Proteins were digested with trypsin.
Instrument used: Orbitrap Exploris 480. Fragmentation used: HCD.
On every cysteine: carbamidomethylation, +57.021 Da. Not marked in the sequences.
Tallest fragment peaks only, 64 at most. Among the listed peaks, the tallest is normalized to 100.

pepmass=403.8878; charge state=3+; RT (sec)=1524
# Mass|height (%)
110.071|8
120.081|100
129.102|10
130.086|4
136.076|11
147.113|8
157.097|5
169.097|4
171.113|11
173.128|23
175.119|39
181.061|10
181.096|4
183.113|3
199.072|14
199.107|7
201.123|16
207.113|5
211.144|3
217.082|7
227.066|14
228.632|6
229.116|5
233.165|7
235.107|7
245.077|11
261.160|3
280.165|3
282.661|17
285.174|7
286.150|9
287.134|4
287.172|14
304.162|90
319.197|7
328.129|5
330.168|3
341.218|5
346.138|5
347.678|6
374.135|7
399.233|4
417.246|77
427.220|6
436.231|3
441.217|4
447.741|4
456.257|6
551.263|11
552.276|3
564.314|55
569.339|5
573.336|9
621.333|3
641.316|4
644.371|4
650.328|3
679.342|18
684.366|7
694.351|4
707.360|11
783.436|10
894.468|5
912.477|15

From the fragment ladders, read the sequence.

The 3+ precursor at m/z 403.8878 corresponds to a neutral mass of 1208.642 Da.

y series read C-terminus first; origin at water plus a proton (19.018):
y1 147.113: +128.095 = K
y3 319.197: +172.084 = a gap that could be A + T
y4 456.257: +137.060 = H
y5 569.339: +113.082 = L/I
y6 684.366: +115.027 = D
y7 783.436: +99.070 = V
y8 912.477: +129.041 = E
Going from the last y ion to the whole peptide (MH+): 297.17 = a gap, left open

With a proton (1.007) as the starting point, the b ladder from the N-terminus reads:
b2 199.107: +198.100 = a gap that could be P + T
b4 427.220: +228.113 = a gap that could be D + L/I, or E + V, or M + P
b6 641.316: +214.096 = a gap that could be D + V

Between the cleavages of b 199.107 and y 912.477, by the precursor mass: 99.07 = V

From these steps alone: {198.100}VEVDLH{172.084}K. L = Leu or Ile.

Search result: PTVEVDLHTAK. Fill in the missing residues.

Gap 198.100 -> PT (198.100)
Gap 172.084 -> TA (172.085)
Whole peptide: calculated 1208.640 Da, measured 1208.642.

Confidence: secure
Peak assignments:
201.123	y2-NH3
912.477	y8
171.113	a2
783.436	y7
129.102	y1-H2O
110.071	H immonium
147.113	y1
684.366	y6
319.197	y3
285.174	y5 2+
199.107	b2
427.220	b4
228.632	y4 2+
456.257	y4
894.468	y8-H2O
569.339	y5
130.086	y1-NH3
641.316	b6
447.741	y8-H2O 2+
181.096	b2-H2O
280.165	b3-H2O